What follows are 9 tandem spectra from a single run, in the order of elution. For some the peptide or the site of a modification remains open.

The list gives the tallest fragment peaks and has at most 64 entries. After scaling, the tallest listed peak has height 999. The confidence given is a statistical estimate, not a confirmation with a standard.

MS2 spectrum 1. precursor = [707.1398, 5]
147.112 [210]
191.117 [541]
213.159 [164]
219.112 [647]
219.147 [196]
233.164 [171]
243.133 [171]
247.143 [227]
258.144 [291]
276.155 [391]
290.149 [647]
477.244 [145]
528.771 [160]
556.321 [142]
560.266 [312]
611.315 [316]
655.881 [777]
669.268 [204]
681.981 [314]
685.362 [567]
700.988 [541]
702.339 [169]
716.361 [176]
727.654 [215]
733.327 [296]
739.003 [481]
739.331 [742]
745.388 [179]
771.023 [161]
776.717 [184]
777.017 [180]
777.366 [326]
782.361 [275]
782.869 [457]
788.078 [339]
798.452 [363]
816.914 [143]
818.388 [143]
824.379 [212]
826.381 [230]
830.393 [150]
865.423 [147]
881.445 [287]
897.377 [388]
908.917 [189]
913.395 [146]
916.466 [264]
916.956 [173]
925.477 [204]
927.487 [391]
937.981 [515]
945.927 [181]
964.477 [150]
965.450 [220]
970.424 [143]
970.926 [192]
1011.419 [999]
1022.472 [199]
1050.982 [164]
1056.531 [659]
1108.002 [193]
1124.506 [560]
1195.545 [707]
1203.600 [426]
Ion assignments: 147.112 = y1 +K; 276.155 = y2 +E; 824.379 = y13++; 1022.472 = y17++; 681.981 = y17+++; 1050.982 = y18++ +G; 700.988 = y18+++; 1108.002 = y19++ +N; 739.003 = y19+++; 556.321 = b5; 685.362 = b6 +E; 798.452 = b7 +L; 927.487 = b8 +E; 1056.531 = b9 +E; 528.771 = b9++; 1203.600 = b10 +F; 258.144 = y2-H2O; 739.331 = y19+++ iso1
Assignment: TNRLAELEEFINGPNNAHIQQVGDRC(cam)YDEK as its M+1 isotope
Assignment confidence: fair, 80%
Next best: TNRLAELEEFIN(deam)GPNNAHIQQVGDRC(cam)YDEK - speculative, 10%
A deamidated peptide is hard to tell from a heavier isotope of the unmodified one.
Taxon: Homo sapiens

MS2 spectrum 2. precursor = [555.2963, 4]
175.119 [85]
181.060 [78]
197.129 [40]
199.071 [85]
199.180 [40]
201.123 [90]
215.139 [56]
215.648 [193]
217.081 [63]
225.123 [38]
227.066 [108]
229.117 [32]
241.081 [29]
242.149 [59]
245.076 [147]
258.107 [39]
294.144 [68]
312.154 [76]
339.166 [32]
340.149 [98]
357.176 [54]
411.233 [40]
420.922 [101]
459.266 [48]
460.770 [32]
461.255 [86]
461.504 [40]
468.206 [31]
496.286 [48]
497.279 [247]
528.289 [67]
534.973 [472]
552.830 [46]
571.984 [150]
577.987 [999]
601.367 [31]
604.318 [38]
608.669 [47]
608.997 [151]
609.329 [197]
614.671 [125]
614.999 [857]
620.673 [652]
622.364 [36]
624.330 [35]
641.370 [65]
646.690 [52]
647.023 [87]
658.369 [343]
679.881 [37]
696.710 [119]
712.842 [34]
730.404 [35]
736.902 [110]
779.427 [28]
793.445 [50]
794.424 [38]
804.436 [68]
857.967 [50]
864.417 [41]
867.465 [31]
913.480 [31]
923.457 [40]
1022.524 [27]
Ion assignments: 175.119 = y1 +R; 215.648 = y3++ +RV; 411.233 = y6++ +YID; 460.770 = y7++ +V; 496.286 = y8++ +A; 552.830 = y9++ +L; 420.922 = y10+++ +R; 459.266 = y11+++ +D; 497.279 = y12+++ +N; 534.973 = y13+++ +L; 577.987 = y14+++ +E; 620.673 = y15+++ +Q; 658.369 = y16+++ +L; 696.710 = y17+++ +D; 245.076 = b2 +ED; 528.289 = y4-NH3; 641.370 = y5-NH3; 804.436 = y6-NH3; 622.364 = y10-NH3++; 679.881 = y11-NH3++; 736.902 = y12-NH3++; 793.445 = y13-NH3++; 857.967 = y14-NH3++; 227.066 = b2-H2O; 340.149 = b3-H2O; 468.206 = b4-H2O; 217.081 = a2; 201.123 = int DL-CO; 229.117 = int DL; 242.149 = int LQ; 258.107 = int QE; 357.176 = int DLQ
Assignment: EDLQELNDRLAVYIDRVR as its M+1 isotope
Assignment confidence: good, 90%
Explained intensity: 63%
Taxon: Homo sapiens

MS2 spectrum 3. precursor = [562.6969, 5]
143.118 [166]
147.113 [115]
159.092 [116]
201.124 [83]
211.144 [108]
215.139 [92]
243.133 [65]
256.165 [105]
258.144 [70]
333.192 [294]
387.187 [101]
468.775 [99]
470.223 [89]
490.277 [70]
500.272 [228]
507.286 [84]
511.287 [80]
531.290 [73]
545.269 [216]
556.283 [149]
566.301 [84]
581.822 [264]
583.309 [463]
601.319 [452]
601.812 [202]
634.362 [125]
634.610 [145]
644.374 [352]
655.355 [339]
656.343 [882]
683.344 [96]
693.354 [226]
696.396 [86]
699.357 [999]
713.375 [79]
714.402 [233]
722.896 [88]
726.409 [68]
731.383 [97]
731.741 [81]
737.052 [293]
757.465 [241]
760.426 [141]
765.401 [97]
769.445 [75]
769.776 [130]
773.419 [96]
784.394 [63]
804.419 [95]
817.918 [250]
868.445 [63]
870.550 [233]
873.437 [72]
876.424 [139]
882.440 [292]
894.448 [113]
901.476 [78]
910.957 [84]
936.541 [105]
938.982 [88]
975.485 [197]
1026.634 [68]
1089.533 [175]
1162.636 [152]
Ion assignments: 147.113 = y1 +K; 333.192 = y2 +W; 876.424 = y6; 975.485 = y7 +V; 1089.533 = y8 +N; 545.269 = y8++; 601.812 = y9++ +I; 683.344 = y10++ +Y; 656.343 = y15+++; 699.357 = y16+++ +E; 737.052 = y17+++ +L; 258.144 = b2 +KE; 387.187 = b3 +E; 500.272 = b4 +L; 601.319 = b5 +T; 714.402 = b6 +L; 722.896 = b12++; 804.419 = b13++ +Y; 583.309 = b5-H2O; 696.396 = b6-H2O; 215.139 = int LT; 243.133 = int EL; 159.092 = imm W
Assignment: KEELTLEGIRQFYINVEREEWK
Assignment confidence: firm, 99%
Precursor mass error: +1.2 ppm
Explained intensity: 51%
Taxon: Homo sapiens

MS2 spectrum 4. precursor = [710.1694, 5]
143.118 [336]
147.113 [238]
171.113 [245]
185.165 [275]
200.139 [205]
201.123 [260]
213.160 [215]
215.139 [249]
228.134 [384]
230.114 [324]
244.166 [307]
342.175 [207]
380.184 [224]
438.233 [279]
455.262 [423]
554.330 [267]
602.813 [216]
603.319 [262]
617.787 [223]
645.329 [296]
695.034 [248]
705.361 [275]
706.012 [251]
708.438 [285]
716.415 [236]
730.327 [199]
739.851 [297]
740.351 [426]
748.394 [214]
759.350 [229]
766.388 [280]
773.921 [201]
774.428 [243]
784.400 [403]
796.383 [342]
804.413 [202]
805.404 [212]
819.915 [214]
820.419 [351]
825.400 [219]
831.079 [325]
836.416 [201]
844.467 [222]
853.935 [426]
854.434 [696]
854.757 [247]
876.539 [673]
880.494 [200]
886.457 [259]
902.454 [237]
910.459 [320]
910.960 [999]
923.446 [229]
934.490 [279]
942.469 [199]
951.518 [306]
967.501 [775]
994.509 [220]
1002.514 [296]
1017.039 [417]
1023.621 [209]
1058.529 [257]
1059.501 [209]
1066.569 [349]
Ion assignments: 147.113 = y1 +K; 244.166 = y2 +P; 708.438 = y6; 876.539 = y8 +PA; 716.415 = y13++; 773.921 = y14++ +D; 853.935 = y15++ +C(cam); 910.960 = y16++ +N; 967.501 = y17++ +L; 1017.039 = y18++ +V; 1066.569 = y19++ +V; 171.113 = b2 +AV; 228.134 = b3 +G; 342.175 = b4 +N; 455.262 = b5 +I; 554.330 = b6 +V; 902.454 = y16-NH3++; 438.233 = b5-NH3; 910.459 = b10-H2O; 143.118 = a2; 200.139 = a3; 185.165 = int IV-CO; 201.123 = int VT; 213.160 = int IV; 215.139 = int LT; 230.114 = int QT; 774.428 = y14++ iso1; 854.434 = y15++ iso1
Assignment: AVGNIVTGTDEQTQVVLNC(cam)DALSHFPALLTHPK as its M+1 isotope
Assignment confidence: good, 90%
Explained intensity: 52%
Taxon: Homo sapiens

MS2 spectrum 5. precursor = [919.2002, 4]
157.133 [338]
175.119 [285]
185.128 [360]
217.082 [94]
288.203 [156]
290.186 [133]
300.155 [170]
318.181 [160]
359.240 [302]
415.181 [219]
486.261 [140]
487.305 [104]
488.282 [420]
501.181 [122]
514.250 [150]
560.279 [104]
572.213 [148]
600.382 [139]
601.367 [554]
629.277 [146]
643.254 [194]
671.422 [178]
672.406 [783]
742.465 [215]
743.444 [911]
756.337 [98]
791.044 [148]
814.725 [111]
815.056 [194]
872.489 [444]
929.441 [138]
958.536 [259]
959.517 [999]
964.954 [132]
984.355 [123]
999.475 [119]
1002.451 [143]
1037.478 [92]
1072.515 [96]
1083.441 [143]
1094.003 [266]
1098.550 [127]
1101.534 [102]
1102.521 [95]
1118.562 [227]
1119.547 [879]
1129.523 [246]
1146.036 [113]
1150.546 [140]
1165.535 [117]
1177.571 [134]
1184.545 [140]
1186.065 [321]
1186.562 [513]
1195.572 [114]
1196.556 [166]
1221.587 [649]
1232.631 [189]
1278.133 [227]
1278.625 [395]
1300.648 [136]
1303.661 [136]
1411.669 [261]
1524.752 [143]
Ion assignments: 175.119 = y1 +R; 288.203 = y2 +I; 359.240 = y3 +A; 488.282 = y4 +Q(deam); 601.367 = y5 +L; 672.406 = y6 +A; 743.444 = y7 +A; 872.489 = y8 +E; 959.517 = y9 +S; 1119.547 = y10 +C(cam); 560.279 = y10++; 1232.631 = y11 +L; 1303.661 = y12 +A; 185.128 = b2 +LA; 300.155 = b3 +D; 415.181 = b4 +D; 514.250 = b5 +V; 629.277 = b6 +D; 999.475 = b9 +LEQ; 1094.003 = b21++; 1150.546 = b22++ +L; 1186.065 = b23++ +A; 791.044 = b23+++; 1221.587 = b24++ +A; 814.725 = b24+++; 1278.133 = b25++ +L; 1129.523 = b33+++; 1101.534 = y10-H2O; 1102.521 = y10-NH3; 157.133 = a2; 217.082 = int SE; 815.056 = b24+++ iso1; 1186.562 = b23++ iso1; 1278.625 = b25++ iso1
Assignment: LADDVDLEQVANETHGHVGADLAALC(cam)SEAALQ(deam)AIR
Assignment confidence: firm, 99%
Precursor mass error: +0.7 ppm
Explained intensity: 72%
Taxon: Homo sapiens

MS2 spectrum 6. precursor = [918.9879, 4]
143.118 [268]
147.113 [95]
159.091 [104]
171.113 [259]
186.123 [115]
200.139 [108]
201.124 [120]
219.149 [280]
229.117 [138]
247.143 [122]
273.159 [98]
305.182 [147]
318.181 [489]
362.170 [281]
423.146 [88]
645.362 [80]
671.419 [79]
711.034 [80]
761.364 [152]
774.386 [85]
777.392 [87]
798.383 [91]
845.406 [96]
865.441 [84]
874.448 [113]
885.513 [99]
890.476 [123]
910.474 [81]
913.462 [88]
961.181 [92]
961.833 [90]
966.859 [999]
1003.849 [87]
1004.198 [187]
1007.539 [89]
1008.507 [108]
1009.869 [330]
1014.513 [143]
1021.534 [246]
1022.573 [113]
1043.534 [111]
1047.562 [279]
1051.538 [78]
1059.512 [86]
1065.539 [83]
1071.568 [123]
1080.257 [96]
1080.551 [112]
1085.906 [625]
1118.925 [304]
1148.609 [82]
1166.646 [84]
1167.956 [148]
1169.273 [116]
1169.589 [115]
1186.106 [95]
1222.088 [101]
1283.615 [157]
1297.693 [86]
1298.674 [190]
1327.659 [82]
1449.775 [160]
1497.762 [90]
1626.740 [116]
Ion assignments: 147.113 = y1 +K; 305.182 = y3 +TG; 885.513 = y8; 1022.573 = y9 +H; 1449.775 = y25++; 966.859 = y25+++; 1009.869 = y26+++ +E; 1047.562 = y27+++ +L; 1085.906 = y28+++ +D; 1118.925 = y29+++ +V; 1167.956 = y30+++ +F; 171.113 = b2 +AV; 318.181 = b3 +F; 645.362 = b6 +VDL; 1071.568 = b10; 186.123 = y2-H2O; 201.124 = y4-NH3++; 1166.646 = b11-H2O; 143.118 = a2; 219.149 = int VF-CO; 229.117 = int DL; 247.143 = int VF; 362.170 = int FVD
Assignment: AVFVDLEPTVIDEVRTGTYRQLFHPEQLITGK as its M+1 isotope
Assignment confidence: fair, 65%
Next best: AVFVDLEPTVIDEVRTGTYRQ(deam)LFHPEQLITGK - speculative, 20%

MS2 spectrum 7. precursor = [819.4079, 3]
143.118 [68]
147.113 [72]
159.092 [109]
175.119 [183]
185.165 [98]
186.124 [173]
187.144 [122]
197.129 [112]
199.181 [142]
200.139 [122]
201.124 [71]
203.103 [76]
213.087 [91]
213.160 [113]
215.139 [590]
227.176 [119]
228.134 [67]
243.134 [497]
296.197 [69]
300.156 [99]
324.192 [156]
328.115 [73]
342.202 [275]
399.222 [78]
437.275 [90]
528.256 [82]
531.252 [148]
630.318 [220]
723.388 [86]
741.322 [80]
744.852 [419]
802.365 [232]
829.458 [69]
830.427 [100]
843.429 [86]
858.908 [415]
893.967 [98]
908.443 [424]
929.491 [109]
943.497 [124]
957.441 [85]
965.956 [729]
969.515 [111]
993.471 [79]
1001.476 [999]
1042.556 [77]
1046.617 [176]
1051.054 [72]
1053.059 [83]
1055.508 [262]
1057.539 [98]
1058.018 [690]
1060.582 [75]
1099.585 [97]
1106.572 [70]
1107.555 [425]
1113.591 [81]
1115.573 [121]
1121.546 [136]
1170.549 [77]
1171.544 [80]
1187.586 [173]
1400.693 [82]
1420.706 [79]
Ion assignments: 175.119 = y1 +R; 531.252 = y5; 630.318 = y10++; 744.852 = y12++ +ND; 802.365 = y13++ +D; 858.908 = y14++ +I; 908.443 = y15++ +V; 965.956 = y16++ +D; 1001.476 = y17++ +A; 1058.018 = y18++ +L; 1107.555 = y19++ +V; 243.134 = b2 +EI; 342.202 = b3 +V; 957.441 = y16-NH3++; 324.192 = b3-H2O; 437.275 = b4-H2O; 215.139 = a2; 185.165 = int IV-CO; 213.160 = int IV; 300.156 = int LAD; 399.222 = int VLAD; 159.092 = imm W
Assignment: EIVLADVIDNDSWRLWPSGDR
Assignment confidence: firm, 99%
Precursor mass error: -4.6 ppm
Explained intensity: 63%
Taxon: Homo sapiens

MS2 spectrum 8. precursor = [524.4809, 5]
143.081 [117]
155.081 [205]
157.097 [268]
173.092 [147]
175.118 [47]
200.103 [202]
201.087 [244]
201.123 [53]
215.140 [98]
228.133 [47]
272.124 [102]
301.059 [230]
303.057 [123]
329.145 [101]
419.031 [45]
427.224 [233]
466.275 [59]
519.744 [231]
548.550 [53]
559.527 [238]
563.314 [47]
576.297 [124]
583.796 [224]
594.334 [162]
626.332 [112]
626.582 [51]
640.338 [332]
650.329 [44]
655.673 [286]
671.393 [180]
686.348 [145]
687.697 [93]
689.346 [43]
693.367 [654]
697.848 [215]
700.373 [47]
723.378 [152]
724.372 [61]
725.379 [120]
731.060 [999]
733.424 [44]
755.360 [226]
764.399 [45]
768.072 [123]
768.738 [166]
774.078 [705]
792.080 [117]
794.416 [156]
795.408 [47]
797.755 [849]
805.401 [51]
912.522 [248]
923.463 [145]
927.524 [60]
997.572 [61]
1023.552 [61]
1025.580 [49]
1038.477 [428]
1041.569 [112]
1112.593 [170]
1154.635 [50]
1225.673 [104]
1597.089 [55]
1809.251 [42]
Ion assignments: 466.275 = y3 +YRK; 594.334 = y4 +Q; 723.378 = y5 +E; 794.416 = y6 +A; 923.463 = y7 +E; 1038.477 = y8 +D; 519.744 = y8++; 583.796 = y9++ +K; 640.338 = y10++ +L; 427.224 = y10+++; 697.848 = y11++ +D; 755.360 = y12++ +D; 655.673 = y16+++; 693.367 = y17+++ +I; 731.060 = y18+++ +I; 774.078 = y19+++ +E; 797.755 = y20+++ +A; 157.097 = b2 +VG; 228.133 = b3 +A; 689.346 = y11-NH3++; 143.081 = int AA; 173.092 = int AE-CO; 200.103 = int GAA; 201.087 = int AE; 201.123 = int IS; 272.124 = int AAE; 329.145 = int AEQ
Assignment: VGAAEIISRIVDDLKDEAEQYRK
Assignment confidence: firm, 99%
Precursor mass error: -1.2 ppm
Explained intensity: 67%
Taxon: Homo sapiens

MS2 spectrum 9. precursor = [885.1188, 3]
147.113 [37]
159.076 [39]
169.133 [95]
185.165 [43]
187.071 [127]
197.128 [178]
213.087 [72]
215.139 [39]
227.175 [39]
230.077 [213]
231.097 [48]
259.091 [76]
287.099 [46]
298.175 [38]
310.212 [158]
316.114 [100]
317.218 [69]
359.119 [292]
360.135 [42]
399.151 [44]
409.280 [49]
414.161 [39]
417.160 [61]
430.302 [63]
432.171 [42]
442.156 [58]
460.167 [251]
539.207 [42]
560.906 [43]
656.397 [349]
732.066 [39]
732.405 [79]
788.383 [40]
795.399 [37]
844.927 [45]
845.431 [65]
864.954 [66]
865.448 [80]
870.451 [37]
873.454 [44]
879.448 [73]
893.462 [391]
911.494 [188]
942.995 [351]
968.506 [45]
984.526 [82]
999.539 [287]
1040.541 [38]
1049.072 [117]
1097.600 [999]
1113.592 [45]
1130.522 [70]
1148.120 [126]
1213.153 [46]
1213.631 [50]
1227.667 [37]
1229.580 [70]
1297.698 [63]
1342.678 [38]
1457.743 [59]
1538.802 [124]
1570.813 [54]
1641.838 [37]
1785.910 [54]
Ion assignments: 147.113 = y1 +K; 317.218 = y3 +GL; 430.302 = y4 +L; 656.397 = y6 +PE; 1113.592 = y10; 1297.698 = y12 +AL; 1457.743 = y13 +C(cam); 1570.813 = y14 +L; 864.954 = y16++ +SA; 1785.910 = y17 +G; 893.462 = y17++; 942.995 = y18++ +V; 999.539 = y19++ +I; 1049.072 = y20++ +V; 1097.600 = y21++ +P; 1148.120 = y22++ +T; 230.077 = b2 +(carb)-GE; 359.119 = b3 +E; 460.167 = b4 +T; 442.156 = b4-H2O; 539.207 = b5-H2O; 432.171 = a4; 879.448 = precursor-NH3+++; 159.076 = int SA; 169.133 = int PV-CO; 187.071 = int EG; 197.128 = int PV; 213.087 = int DP; 231.097 = int ET; 259.091 = int EE; 298.175 = int TPV; 310.212 = int PVI; 409.280 = int PVIV; 865.448 = y16++ iso1
Assignment: (carb)-GEETPVIVGSALC(cam)ALEGRDPELGLK
Assignment confidence: firm, 99%
Precursor mass error: -3.1 ppm
Explained intensity: 75%
Taxon: Homo sapiens

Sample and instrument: Sample species: Homo sapiens. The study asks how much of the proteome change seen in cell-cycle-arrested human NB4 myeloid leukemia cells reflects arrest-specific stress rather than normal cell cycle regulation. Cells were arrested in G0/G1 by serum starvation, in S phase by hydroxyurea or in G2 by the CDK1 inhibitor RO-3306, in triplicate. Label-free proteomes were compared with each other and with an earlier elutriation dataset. Sample details: strain: NB4; material: cells; medium: RPMI-1640; method: label-free nanoLC-MS/MS, Q Exactive, Top10 HCD. Protease: trypsin. Ions fragmented via HCD.